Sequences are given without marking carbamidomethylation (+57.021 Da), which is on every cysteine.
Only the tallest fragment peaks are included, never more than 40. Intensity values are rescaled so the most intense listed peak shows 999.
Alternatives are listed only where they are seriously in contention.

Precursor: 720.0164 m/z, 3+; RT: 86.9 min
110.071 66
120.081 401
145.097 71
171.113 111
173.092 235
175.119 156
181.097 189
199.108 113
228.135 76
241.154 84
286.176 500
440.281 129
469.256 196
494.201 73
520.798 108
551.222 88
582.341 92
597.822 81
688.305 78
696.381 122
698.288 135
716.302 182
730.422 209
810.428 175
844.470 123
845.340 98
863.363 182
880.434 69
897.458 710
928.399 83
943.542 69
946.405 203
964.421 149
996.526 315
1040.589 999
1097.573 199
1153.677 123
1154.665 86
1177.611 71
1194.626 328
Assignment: EGSHTGFFTPTVSNNIFFR (confidence 0.99)
Mods: none; Molecular formula: C99H140N26O29; Precursor mass error: -0.3 ppm; Share of listed intensity explained: 61%; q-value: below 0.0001; Source protein: Sulfotransferase (LOC101261603, A0A3Q7FSP7); Species: Solanum lycopersicum; Precursor neutral mass: 2157.027 Da
Peak annotations:
897.458,y7
120.081,Imm-F
1194.626,y10
996.526,y8
946.405,b9-18
1097.573,y9
469.256,y3
181.097,int TP-18
716.302,b7
863.363,b8
810.428,y6
175.119,y1
964.421,b9
698.288,b7-18
696.381,y5
199.108,int TP
171.113,int TP-28
582.341,y4
551.222,b6-18
597.822,y10^2
688.305,a7
228.135,int NI
494.201,b5-18
1177.611,y10-17
880.434,y7-17
110.071,Imm-H
Likely interfering peptide: TAILPVNPTFLPR (2+, m/z 719.92): b2 173.092, b3 286.176, y6 730.422, y7 844.470, y8 943.542, y9 1040.589, y10 1153.677

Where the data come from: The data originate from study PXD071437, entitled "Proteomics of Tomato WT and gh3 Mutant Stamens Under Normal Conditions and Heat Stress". Derived from Solanum lycopersicum. Peptides were produced with trypsin as the protease. Measured on Q Exactive.